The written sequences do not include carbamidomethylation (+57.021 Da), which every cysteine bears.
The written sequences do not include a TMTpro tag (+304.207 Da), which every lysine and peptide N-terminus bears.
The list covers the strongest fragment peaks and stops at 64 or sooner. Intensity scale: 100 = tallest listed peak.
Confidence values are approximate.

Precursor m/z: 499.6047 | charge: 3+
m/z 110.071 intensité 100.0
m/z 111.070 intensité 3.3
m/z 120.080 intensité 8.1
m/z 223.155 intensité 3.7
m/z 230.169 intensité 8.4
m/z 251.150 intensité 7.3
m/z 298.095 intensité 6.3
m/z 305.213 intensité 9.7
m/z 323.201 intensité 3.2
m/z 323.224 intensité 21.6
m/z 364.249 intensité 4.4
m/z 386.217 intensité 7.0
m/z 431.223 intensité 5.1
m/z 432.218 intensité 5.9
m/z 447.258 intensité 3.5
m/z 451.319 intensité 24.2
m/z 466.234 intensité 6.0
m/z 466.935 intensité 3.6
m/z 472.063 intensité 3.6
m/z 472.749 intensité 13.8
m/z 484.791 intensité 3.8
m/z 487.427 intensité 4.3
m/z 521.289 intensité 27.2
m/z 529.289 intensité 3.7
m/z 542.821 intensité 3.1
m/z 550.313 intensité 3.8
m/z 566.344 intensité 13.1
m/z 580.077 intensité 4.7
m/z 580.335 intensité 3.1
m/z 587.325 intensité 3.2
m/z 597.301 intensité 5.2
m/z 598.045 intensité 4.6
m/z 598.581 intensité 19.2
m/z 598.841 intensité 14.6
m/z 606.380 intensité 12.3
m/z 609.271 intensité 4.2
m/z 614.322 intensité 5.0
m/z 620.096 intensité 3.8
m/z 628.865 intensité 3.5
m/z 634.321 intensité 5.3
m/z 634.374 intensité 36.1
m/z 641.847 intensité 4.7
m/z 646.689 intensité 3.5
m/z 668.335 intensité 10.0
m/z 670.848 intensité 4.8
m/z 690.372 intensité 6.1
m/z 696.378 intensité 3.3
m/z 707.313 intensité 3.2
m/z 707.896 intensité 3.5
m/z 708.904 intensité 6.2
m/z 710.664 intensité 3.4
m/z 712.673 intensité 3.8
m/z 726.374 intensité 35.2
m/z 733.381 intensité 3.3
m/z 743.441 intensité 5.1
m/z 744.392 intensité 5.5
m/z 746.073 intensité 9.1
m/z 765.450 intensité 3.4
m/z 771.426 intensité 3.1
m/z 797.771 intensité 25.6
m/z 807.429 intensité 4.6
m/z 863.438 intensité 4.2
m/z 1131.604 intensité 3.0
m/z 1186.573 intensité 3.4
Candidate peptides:
1. SELHCDK: good
Molecular formula: C51[13C]14H107N13[15N]4O20S
Theoretical neutral mass: 1495.7950 Da
Share of listed intensity explained: 52%
Termini: one end was not made by the enzyme
Order taken from the database: S1-E2
Labelled peaks:
  110.071 imm H
  223.155 int. LH-CO
  251.150 int. LH
  298.095 int. HC
  305.213 intact tag
  364.249 a1
  386.217 b4²⁺
  432.218 y4²⁺
  451.319 y1
  466.234 b5²⁺
  521.289 b2
  566.344 y2
  606.380 a3
  634.374 b3
  726.374 y3
  771.426 b4
  863.438 y4

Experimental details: Sample origin: Homo sapiens. Conditions of this sample: run type: fraction series; material: spinal cord tissue; extract: high-pH reversed-phase peptide fraction; fraction: 23. Digestion enzyme: trypsin. Precursors were fragmented using HCD; instrument: Orbitrap Astral.